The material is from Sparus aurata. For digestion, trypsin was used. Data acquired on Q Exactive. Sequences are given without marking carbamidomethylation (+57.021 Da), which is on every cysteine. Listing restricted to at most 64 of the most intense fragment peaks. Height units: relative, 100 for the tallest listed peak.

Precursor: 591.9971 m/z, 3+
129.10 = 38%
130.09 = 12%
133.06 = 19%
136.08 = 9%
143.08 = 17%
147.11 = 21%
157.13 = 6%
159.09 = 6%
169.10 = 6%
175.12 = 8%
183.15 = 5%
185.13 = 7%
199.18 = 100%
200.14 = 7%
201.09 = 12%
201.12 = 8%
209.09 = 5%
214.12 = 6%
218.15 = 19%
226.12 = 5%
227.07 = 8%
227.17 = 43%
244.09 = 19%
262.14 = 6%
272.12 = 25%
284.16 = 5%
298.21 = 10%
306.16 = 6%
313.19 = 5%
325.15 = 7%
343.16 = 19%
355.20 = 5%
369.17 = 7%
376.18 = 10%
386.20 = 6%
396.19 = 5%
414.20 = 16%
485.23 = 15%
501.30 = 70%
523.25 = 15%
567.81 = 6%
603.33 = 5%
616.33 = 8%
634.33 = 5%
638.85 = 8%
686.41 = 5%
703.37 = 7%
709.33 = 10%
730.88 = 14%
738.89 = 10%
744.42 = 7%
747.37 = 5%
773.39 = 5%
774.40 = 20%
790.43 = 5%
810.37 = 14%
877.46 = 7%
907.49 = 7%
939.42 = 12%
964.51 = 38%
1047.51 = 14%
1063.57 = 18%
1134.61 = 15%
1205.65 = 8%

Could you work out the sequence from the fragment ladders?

With a charge of 3+, the precursor at m/z 591.9971 amounts to 1772.969 Da as a neutral molecule.

y ions in order from the C-terminus, measured from water plus a proton (19.018):
y1 147.11: +128.09 = K
y2 218.15: +71.04 = A
y 501.30: +283.15 = a gap, perhaps P + W
y 616.33: +115.03 = D
y 744.42: +128.09 = K
y 907.49: +163.07 = Y
y 964.51: +57.02 = G
y 1063.57: +99.06 = V
y 1134.61: +71.04 = A
y 1205.65: +71.04 = A
The gap from the last y ion to the whole peptide (MH+) is 568.33, which corresponds to an unresolved gap

The b ions, taken from the N-terminus, build up from a proton (1.007):
b2 227.17: +226.16 = tentatively L/I + L/I
b3 298.21: +71.04 = A

Across the two ladders, b 298.21 to the complement of y 1205.65: 271.12 = a gap, perhaps D + R

From these steps alone: (226.16 Da)A(271.12 Da)AAVGYKD(283.15 Da)AK.

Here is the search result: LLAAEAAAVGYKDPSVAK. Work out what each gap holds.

LL weighs 226.168, for the gap of 226.16.
AEA weighs 271.117, for the gap of 271.12.
PSV weighs 283.153, for the gap of 283.15.
Total: 1772.967 Da calculated, 1772.969 Da from the precursor.

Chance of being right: 99%
Peak annotations: y1-H2O at 129.10; y1-NH3 at 130.09; immonium Y at 136.08; int. AA at 143.08; y1 at 147.11; int. LA-CO at 157.13; int. LA at 185.13; a2 at 199.18; y2-H2O at 200.14; int. AE at 201.09; y2-NH3 at 201.12; int. AAA at 214.12; y2 at 218.15; b2 at 227.17; int. AAE at 272.12; int. PSV at 284.16; b3 at 298.21; int. AAAV at 313.19; int. AAEA at 343.16; int. PSVA at 355.20; y5 at 501.30; y11++ at 567.81; y12++ at 603.33; y6 at 616.33; y13++ at 638.85; y14++ at 703.37; y15++ at 738.89; y7 at 744.42; y16++ at 774.40; y8 at 907.49; y9 at 964.51; y10 at 1063.57; y11 at 1134.61; y12 at 1205.65